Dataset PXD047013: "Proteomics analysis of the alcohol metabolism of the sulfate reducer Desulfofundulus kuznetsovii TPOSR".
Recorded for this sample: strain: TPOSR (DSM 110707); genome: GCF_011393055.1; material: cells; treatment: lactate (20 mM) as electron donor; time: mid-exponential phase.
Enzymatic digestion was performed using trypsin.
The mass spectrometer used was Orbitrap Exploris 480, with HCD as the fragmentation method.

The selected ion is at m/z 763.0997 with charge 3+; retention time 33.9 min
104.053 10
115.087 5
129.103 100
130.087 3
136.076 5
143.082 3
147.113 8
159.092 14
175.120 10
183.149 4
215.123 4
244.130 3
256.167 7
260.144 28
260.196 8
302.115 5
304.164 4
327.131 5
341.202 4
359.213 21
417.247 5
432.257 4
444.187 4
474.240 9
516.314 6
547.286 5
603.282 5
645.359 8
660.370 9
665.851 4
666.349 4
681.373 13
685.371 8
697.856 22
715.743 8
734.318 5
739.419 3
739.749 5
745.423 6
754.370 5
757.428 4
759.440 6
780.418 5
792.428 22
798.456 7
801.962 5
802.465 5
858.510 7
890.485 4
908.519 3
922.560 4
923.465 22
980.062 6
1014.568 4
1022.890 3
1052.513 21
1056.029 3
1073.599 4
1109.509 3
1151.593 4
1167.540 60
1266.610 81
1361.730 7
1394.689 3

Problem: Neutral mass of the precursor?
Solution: With 1.00728 as the proton mass, (m/z − 1.00728) × 3 = 2286.277 Da.

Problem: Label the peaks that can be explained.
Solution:
* 147.113 = y1+ +K
* 260.196 = y2+ +L
* 780.418 = y6+
* 908.519 = y7+ +K
* 1151.593 = y9+ +QD
* 1361.730 = y11+ +PI
* 681.373 = y11++
* 745.423 = y12++ +K
* 801.962 = y13++ +L
* 858.510 = y14++ +I
* 922.560 = y15++ +K
* 980.062 = y16++ +D
* 715.743 = y17+++ +W
* 739.419 = y18+++ +A
* 143.082 = b2+ +AA
* 444.187 = b4+ +WD
* 685.371 = b6+ +KI
* 798.456 = b7+ +L
* 129.103 = y1-H2O+
* 130.087 = y1-NH3+
* 890.485 = y7-H2O+
* 115.087 = a2+
* 757.428 = prec-NH3+++
* 136.076 = imm Y
* 159.092 = imm W
* 739.749 = y18+++ iso1
* 802.465 = y13++ iso1

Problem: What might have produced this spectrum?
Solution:
  AAWDKILKPIQDKYVEELK | 0.99
Further peaks fit a co-eluting peptide: MKVDEMFEVIER [z=2] - y1+ 175.120, b2+ 260.144, y2+ 304.164, b3+ 359.213, y3+ 417.247, b4+ 474.240, y4+ 516.314, b5+ 603.282, y5+ 645.359, y6+ 792.428, y7+ 923.465, y8+ 1052.513, b9+ 1109.509, y9+ 1167.540, y10+ 1266.610